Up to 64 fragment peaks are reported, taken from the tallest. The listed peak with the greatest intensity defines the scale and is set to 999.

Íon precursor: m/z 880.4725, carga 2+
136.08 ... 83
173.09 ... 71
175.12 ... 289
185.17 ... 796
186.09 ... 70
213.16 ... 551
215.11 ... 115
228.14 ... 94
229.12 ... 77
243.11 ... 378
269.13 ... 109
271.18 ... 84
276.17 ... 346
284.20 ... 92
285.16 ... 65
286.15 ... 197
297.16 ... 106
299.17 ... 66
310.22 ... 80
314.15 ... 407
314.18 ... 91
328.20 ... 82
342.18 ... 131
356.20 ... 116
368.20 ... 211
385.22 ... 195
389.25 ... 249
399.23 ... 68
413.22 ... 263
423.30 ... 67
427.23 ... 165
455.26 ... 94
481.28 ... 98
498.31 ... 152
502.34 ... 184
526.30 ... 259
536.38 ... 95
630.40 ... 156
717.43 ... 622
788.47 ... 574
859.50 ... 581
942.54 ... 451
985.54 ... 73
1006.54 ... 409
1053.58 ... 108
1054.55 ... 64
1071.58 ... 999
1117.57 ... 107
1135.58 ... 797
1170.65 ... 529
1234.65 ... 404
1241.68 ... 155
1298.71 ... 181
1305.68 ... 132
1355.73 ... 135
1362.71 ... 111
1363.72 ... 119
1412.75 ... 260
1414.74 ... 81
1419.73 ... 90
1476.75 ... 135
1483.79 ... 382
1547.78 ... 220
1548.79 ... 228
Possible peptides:
1. LVAGGGAVEM(ox)AASQLLTR, 0.99
PTMs: oxidation on M10
Chemical formula: C74H130N22O25S
Calculated monoisotopic mass: 1758.9298 Da
Mass error: +0.4 ppm
Backbone bonds with an ion: 16 of 17
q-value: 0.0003
Protein: T-complex protein 1 subunit gamma (CCT3, P48605)
Precursor neutral mass: 1758.930 Da
Matched peaks:
1071.58,y10-CH4SO
1135.58,y10
185.17,a2
717.43,y6
859.50,y8
788.47,y7
213.16,b2
1170.65,y11-CH4SO
942.54,y9-CH4SO
1006.54,y9
1234.65,y11
1483.79,y16-CH4SO
243.11,internal AGGG
276.17,y2
175.12,y1
1412.75,y15-CH4SO
526.30,b7
389.25,y3
1548.79,y16 isotope
1547.78,y16
502.34,y4
1298.71,y13-CH4SO
630.40,y5
498.31,a7
1355.73,y14-CH4SO
1476.75,y15
1305.68,y12
1363.72,y13 isotope
1362.71,y13
1117.57,y10-H2O
455.26,b6
228.14,internal VAG
284.20,b3
1419.73,y14
229.12,internal VE
186.09,internal AGG
285.16,internal VAGG

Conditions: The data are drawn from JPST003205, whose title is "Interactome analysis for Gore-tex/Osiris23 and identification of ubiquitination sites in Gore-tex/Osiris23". The sample comes from Drosophila melanogaster. Sample details: strain: Schneider 2 (S2) cells; material: cultured cells; medium: Sf-900II serum-free medium. Cleavage enzyme: trypsin.